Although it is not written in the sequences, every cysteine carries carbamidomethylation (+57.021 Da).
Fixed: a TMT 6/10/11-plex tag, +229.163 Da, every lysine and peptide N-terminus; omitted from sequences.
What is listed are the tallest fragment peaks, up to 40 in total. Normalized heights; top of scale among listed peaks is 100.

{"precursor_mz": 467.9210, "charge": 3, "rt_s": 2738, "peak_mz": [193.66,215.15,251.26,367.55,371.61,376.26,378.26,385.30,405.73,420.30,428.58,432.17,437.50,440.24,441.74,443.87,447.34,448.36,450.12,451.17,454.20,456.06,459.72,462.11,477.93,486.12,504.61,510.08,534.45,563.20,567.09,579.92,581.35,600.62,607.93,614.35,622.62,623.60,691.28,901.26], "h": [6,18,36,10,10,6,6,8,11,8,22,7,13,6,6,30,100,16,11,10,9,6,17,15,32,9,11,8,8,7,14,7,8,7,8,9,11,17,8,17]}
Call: RDPLQDICR, 99%
Modified residues: only the fixed ones
Molecular formula: C55[13C]4H101N18[15N]O18S
Theoretical neutral mass: 1400.7397 Da
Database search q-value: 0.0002
Protein match: Glucose 1,6-bisphosphate synthase (PGM2L1, Q6PCE3)
Observed mass: 1400.741 Da
Order not fixed by the main ion series: P3-L4
Assignments: 251.26: b2++ | 477.93: b6++ | 901.26: y7 | 462.11: precursor-H2O+++ | 614.35: b8++ | 534.45: b7++ | 581.35: b3-NH3 | 691.28: y5 | 420.30: b5++ | 563.20: y4 | 193.66: b1++

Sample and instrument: Derived from Homo sapiens. Proteolysis was carried out with trypsin. Spectra were recorded on Orbitrap Fusion using CID fragmentation. Fragments were measured at unit resolution, so match them within 0.5 m/z.